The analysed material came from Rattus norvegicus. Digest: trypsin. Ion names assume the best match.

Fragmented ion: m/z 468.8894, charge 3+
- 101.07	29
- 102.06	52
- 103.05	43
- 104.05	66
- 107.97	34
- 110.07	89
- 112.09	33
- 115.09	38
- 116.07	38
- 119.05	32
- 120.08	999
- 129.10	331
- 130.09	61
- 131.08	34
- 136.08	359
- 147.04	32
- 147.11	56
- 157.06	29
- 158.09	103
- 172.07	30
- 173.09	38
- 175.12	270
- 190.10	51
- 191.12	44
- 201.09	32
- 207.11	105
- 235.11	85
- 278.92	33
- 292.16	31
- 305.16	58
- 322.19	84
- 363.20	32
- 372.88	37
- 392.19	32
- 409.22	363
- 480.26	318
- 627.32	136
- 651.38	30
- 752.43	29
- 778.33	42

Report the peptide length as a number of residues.
Number of residues: 12.

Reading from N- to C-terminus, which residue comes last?
Residue: arginine (R).

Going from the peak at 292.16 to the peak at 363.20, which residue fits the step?
That is a gap of 71.04, so it matches alanine (A) (residue mass 71.04).

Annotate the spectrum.
- 102.06: imm(E)
- 112.09: imm(R-NH3)
- 120.08: imm(F)
- 136.08: imm(Y)
- 158.09: y1-NH3
- 172.07: NG internal
- 173.09: AE-CO internal
- 175.12: y1
- 201.09: AE internal
- 207.11: SF-CO internal
- 235.11: SF internal
- 292.16: b2
- 305.16: y2-NH3
- 322.19: y2
- 363.20: b3
- 392.19: y3-NH3
- 409.22: y3
- 480.26: y4
- 627.32: y5
- 778.33: b7

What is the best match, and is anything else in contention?
YKAENGDFASFR
Posterior probability: 99%

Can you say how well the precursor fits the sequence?
Calculated m/z 468.8896 implies an error of -0.4 ppm.